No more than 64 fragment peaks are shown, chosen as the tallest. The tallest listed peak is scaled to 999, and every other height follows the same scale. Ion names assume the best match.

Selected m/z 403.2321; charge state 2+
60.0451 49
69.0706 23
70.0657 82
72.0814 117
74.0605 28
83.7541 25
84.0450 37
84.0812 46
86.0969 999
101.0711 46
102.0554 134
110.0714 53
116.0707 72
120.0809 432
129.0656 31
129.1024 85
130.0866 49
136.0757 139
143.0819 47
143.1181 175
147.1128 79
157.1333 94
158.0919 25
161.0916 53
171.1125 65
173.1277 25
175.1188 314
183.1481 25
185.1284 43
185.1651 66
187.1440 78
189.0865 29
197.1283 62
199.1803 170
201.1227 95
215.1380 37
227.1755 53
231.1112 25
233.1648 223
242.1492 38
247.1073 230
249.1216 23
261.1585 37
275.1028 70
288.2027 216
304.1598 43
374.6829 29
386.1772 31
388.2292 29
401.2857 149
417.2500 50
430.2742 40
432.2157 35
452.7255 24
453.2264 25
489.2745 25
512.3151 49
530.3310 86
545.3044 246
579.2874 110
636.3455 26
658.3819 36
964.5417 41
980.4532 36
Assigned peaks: y1+ (175.1188), y2+ (304.1598), y4+ (432.2157), y5+ (579.2874), b2+ (227.1755), y1-NH3+ (158.0919), a2+ (199.1803), immonium E-H2O (84.0450), immonium L/I (86.0969), immonium E (102.0554), immonium F (120.0809)
Assignment: LLFAGER 0.55; else FIDAIAR 0.10

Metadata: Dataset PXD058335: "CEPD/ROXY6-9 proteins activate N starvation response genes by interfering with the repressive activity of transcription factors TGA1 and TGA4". Taxon: Arabidopsis thaliana. Conditions of this sample: strain: Col-0; material: root; treatment: biotin 150 µM, 1 h; extract: streptavidin pull-down of biotinylated proteins. Cleavage enzyme: trypsin. Instrument for these spectra: Q Exactive HF. The software merged each recognised isotope cluster into one peak at charge 1.